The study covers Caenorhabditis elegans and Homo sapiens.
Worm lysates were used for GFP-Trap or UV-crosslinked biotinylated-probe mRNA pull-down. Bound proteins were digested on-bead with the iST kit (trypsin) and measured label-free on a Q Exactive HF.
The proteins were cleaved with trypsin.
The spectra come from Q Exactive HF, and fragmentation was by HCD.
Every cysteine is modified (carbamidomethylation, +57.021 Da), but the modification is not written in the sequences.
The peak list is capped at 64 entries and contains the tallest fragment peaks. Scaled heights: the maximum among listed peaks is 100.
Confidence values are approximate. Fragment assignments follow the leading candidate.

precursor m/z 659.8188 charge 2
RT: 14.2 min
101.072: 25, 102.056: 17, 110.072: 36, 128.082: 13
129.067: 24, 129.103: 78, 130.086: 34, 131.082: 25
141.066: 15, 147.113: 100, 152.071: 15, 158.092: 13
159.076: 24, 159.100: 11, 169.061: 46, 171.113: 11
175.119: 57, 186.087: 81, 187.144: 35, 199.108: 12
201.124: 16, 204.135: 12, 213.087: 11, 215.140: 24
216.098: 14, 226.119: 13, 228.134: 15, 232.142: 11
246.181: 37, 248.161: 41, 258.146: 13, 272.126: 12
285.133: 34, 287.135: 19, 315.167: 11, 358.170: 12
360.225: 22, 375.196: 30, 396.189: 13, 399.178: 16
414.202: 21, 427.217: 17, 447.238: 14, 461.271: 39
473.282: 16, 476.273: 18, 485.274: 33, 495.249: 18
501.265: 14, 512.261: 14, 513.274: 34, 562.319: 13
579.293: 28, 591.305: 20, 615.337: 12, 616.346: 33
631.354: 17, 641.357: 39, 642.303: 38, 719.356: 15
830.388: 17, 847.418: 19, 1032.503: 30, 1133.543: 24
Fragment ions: 147.113 y1 +K, 246.181 y2 +V, 476.273 y4 +TE, 591.305 y5 +D, 719.356 y6 +Q, 847.418 y7 +Q, 1032.503 y9 +GQ, 1133.543 y10 +T, 186.087 b2 +GQ, 287.135 b3 +T, 129.103 y1-H2O, 130.086 y1-NH3, 830.388 y7-NH3, 169.061 b2-NH3, 158.092 a2, 101.072 imm Q, 102.056 imm E
Proposed sequence: GQTGQQQDTEVK, high, 99%
Modified residues: none
Monoisotopic mass: 1317.6161 Da
Intensity explained: 37%
Bonds covered: 8 of 11
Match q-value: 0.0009
From protein: PB1 domain-containing protein (hpo-35, Q93726)
Position in protein: 223-234
Protein's organism: Caenorhabditis elegans